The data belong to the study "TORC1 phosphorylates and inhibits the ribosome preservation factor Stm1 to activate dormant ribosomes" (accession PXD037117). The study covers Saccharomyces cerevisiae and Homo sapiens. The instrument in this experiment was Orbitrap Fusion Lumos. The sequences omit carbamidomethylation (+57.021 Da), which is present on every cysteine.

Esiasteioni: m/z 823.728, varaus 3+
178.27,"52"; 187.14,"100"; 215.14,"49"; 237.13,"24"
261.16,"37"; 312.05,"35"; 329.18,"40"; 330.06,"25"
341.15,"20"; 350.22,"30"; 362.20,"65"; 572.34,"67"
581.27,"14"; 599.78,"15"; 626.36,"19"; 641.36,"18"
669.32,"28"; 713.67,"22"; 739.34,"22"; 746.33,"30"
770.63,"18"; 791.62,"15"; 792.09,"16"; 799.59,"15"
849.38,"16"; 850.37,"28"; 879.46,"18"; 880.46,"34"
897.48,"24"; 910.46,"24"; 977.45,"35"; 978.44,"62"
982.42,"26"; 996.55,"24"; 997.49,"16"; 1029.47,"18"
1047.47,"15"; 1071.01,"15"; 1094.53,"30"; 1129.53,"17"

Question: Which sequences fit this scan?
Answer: TLNPNEQLSYNTVQQS(+79.97)PITNK
Assignment confidence: 99%

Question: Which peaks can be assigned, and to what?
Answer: 187.14 a2; 215.14 b2; 261.16 y2; 329.18 b3; 341.15 int(PNE); 362.20 y3; 572.34 y5; 641.36 y6-H3PO4; 669.32 b6; 739.34 y6; 849.38 y7-H2O; 850.37 y7-NH3; 897.48 y8-H3PO4; 910.46 b8; 977.45 y8-H2O; 978.44 y8-NH3; 996.55 y9-H3PO4; 997.49 b9; 1071.01 y18²⁺; 1094.53 y9

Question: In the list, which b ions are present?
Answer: b2, b3, b6, b8 and b9.

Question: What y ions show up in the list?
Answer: y2, y3, y5, y6, y9 and y18.

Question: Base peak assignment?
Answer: m/z 187.14 is labelled a2, which refers to the first 2 residues (TL), charge 1+, minus CO.

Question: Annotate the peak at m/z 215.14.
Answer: m/z 215.14 is labelled b2, which refers to the first 2 residues (TL), charge 1+.